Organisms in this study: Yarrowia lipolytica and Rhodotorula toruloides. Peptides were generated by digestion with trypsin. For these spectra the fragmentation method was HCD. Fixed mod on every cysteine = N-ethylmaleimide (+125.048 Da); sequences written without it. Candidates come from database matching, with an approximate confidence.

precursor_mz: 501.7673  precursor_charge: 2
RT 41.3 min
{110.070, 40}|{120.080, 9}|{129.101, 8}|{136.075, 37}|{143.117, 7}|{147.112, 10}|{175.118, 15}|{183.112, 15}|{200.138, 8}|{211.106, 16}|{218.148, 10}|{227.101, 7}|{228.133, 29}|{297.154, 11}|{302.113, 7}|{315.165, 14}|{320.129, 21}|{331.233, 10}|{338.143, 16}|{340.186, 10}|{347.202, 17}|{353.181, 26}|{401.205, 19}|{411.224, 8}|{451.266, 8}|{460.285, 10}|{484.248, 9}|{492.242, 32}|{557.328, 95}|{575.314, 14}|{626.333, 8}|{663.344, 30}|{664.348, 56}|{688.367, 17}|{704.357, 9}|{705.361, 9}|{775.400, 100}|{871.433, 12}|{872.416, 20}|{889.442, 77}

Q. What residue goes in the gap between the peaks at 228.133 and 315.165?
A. Observed difference: 87.032. Matching residue: serine (S). Residue mass: 87.032.

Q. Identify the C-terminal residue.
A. Lysine [K].

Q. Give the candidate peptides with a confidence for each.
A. {"INSMPELAK": "very strong"}

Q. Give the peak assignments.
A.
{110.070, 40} unknown|{120.080, 9} unknown|{129.101, 8} y1-H2O|{136.075, 37} unknown|{143.117, 7} unknown|{147.112, 10} y1|{175.118, 15} unknown|{183.112, 15} unknown|{200.138, 8} a2|{211.106, 16} b2-NH3|{218.148, 10} y2|{227.101, 7} internal PE|{228.133, 29} b2|{297.154, 11} b3-H2O|{302.113, 7} unknown|{315.165, 14} b3|{320.129, 21} unknown|{331.233, 10} y3|{338.143, 16} unknown|{340.186, 10} internal PEL|{347.202, 17} unknown|{353.181, 26} unknown|{401.205, 19} unknown|{411.224, 8} internal PELA|{451.266, 8} unknown|{460.285, 10} unknown|{484.248, 9} unknown|{492.242, 32} unknown|{557.328, 95} y5|{575.314, 14} unknown|{626.333, 8} unknown|{663.344, 30} unknown|{664.348, 56} unknown|{688.367, 17} y6|{704.357, 9} unknown|{705.361, 9} unknown|{775.400, 100} y7|{871.433, 12} y8-H2O|{872.416, 20} y8-NH3|{889.442, 77} y8